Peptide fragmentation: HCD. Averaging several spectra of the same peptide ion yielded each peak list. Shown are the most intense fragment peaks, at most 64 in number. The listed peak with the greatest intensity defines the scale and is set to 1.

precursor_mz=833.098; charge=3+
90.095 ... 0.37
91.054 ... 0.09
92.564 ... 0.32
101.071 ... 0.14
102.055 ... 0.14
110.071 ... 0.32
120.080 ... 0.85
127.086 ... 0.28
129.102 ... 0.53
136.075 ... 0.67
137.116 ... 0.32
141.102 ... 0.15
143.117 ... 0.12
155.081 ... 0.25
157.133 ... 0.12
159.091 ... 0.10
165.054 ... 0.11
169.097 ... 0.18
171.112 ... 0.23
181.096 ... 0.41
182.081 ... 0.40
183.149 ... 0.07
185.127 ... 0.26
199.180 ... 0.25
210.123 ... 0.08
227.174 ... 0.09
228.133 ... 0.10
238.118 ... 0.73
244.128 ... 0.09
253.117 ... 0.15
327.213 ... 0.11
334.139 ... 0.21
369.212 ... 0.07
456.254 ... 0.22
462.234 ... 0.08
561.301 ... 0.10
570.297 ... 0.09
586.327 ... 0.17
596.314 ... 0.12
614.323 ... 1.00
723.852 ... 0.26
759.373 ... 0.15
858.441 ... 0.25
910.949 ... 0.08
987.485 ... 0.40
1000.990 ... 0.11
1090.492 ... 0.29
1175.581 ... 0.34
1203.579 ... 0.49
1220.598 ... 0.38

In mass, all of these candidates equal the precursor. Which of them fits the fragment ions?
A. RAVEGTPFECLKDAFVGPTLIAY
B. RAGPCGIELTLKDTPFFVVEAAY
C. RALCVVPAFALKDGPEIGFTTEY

A

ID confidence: firm, 99%
Fragment assignments: b6 614.323, imm(F) 120.080, imm(Y) 136.075, b11 1203.579, b9 987.485, y1 182.081, a11 1175.581, b10 1090.492, GP-CO internal 127.086, b13++ 723.852, IA internal 185.127, LI-CO internal 199.180, GP internal 155.081, b8 858.441, AV internal 171.112, b4 456.254, DAF internal 334.139, a6 586.327, b14++ 759.373, y2 253.117, imm(E) 102.055, IA-CO internal 157.133, b6-H2O 596.314, AV-CO internal 143.117, b19-H2O++ 1000.990, b3 327.213, LI internal 227.174, KD internal 244.128, b17++ 910.949, KDAF internal 462.234, GPTL internal 369.212